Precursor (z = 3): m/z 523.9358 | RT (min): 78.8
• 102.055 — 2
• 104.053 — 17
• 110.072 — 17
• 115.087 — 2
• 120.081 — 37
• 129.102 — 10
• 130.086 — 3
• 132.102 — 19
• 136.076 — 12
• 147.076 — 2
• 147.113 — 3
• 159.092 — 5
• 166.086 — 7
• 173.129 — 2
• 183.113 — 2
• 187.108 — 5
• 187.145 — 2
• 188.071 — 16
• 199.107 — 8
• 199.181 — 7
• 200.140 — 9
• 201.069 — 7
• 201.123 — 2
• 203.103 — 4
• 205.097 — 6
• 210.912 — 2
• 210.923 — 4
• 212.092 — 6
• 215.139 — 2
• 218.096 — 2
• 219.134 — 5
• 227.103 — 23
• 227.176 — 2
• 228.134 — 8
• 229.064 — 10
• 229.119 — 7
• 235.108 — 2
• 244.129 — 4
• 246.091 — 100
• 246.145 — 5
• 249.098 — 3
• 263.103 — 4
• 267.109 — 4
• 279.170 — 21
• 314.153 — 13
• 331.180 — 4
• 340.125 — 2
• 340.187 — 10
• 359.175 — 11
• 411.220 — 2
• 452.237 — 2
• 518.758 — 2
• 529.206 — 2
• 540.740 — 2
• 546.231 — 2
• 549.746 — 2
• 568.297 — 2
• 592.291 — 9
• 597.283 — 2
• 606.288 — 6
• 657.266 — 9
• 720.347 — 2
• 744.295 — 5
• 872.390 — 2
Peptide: FDEHQSKPEILNL
Estimated confidence: firm, 99%
Lower-ranked matches: none in contention
Molecular formula: C70H108N18O23; Calculated mass: 1568.7835 Da; Intensity explained: 27%; Protein match: Collagen alpha-3(VI) chain (COL6A3, P12111); Location: 890-902; Organism: Homo sapiens; Measured neutral mass: 1568.786 Da
Matched peaks:
• 102.055 — 2 "imm. E"
• 104.053 — 17 "none"
• 110.072 — 17 "imm. H"
• 115.087 — 2 "none"
• 120.081 — 37 "imm. F"
• 129.102 — 10 "none"
• 130.086 — 3 "none"
• 132.102 — 19 "y1+"
• 136.076 — 12 "none"
• 147.076 — 2 "none"
• 147.113 — 3 "none"
• 159.092 — 5 "none"
• 166.086 — 7 "none"
• 173.129 — 2 "none"
• 183.113 — 2 "none"
• 187.108 — 5 "none"
• 187.145 — 2 "none"
• 188.071 — 16 "none"
• 199.107 — 8 "none"
• 199.181 — 7 "none"
• 200.140 — 9 "none"
• 201.069 — 7 "none"
• 201.123 — 2 "none"
• 203.103 — 4 "none"
• 205.097 — 6 "none"
• 210.912 — 2 "none"
• 210.923 — 4 "none"
• 212.092 — 6 "none"
• 215.139 — 2 "none"
• 218.096 — 2 "none"
• 219.134 — 5 "none"
• 227.103 — 23 "none"
• 227.176 — 2 "none"
• 228.134 — 8 "y2-H2O+"
• 229.064 — 10 "none"
• 229.119 — 7 "y2-NH3+"
• 235.108 — 2 "a2+"
• 244.129 — 4 "none"
• 246.091 — 100 "none"
• 246.145 — 5 "y2+"
• 249.098 — 3 "none"
• 263.103 — 4 "b2+"
• 267.109 — 4 "none"
• 279.170 — 21 "none"
• 314.153 — 13 "none"
• 331.180 — 4 "none"
• 340.125 — 2 "none"
• 340.187 — 10 "PEI internal"
• 359.175 — 11 "none"
• 411.220 — 2 "none"
• 452.237 — 2 "none"
• 518.758 — 2 "none"
• 529.206 — 2 "b4+"
• 540.740 — 2 "b9-H2O++"
• 546.231 — 2 "none"
• 549.746 — 2 "b9++"
• 568.297 — 2 "none"
• 592.291 — 9 "none"
• 597.283 — 2 "b10-H2O++"
• 606.288 — 6 "b10++"
• 657.266 — 9 "b5+"
• 720.347 — 2 "none"
• 744.295 — 5 "b6+"
• 872.390 — 2 "b7+"

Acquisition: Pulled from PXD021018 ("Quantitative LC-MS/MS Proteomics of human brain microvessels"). Species sampled: Homo sapiens. Protease for the digest: trypsin. The instrument was Q Exactive HF, and the fragmentation method was HCD.